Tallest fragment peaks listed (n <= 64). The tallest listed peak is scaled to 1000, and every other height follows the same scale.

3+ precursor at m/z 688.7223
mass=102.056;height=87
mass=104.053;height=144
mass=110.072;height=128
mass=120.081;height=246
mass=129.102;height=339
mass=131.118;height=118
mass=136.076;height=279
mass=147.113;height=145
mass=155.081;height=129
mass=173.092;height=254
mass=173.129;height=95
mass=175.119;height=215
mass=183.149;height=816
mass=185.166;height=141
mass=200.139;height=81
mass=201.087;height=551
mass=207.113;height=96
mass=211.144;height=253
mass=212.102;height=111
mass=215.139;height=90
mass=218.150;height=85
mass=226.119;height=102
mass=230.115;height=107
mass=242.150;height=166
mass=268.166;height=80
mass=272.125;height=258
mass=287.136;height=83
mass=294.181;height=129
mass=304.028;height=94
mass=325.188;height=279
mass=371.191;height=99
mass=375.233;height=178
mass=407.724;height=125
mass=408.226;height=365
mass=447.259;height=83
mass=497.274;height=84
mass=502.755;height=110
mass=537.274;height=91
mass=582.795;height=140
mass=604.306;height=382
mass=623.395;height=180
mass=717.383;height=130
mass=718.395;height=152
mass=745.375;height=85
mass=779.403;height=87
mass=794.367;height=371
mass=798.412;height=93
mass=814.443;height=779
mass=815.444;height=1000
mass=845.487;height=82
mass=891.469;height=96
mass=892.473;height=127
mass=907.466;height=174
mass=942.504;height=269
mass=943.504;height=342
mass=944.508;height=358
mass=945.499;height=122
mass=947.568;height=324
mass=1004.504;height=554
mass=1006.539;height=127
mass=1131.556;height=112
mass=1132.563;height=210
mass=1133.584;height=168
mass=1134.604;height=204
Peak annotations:
  102.056 imm(E)
  120.081 imm(F)
  129.102 y1-18
  147.113 y1
  294.181 y2
  408.226 y3
  502.755 y9^2+
  537.274 y4
  623.395 b6
  794.367 y7
  947.568 b9
  1004.504 y9
Candidates, best first:
1. LKANPVPINIPIGAEENFK: 0.99
Modified residues: none | Molecular formula: C95H154N24O27 | Calculated mass: 2063.1415 Da | Error: +1.7 ppm | Share of listed intensity explained: 22% | Bond coverage: 8 of 18 | Source protein: Elongation factor G (fusA, A0AAI8MNR2) | Neutral mass: 2063.145 Da
Likely co-fragmented peptide: AEAYGPITQGMGAPINDLSR, charge 3, m/z 687.68; its peaks: y1 175.119, b2 201.087, b3 272.125, y3 375.233, y5 604.306, y7 814.443, y9 942.504

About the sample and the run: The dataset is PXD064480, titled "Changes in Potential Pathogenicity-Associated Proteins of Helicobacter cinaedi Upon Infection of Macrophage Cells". Organism: Helicobacter cinaedi CCUG 18818 = ATCC BAA-847. Bacterial cells lysed in SDS/urea, reduced with DTT, alkylated with iodoacetamide, trypsin digested, StageTip desalted; nanoLC on 50 cm C18 column, Q Exactive HF-X DDA top-15 HCD; Mascot and X! Tandem search. The protease used was trypsin.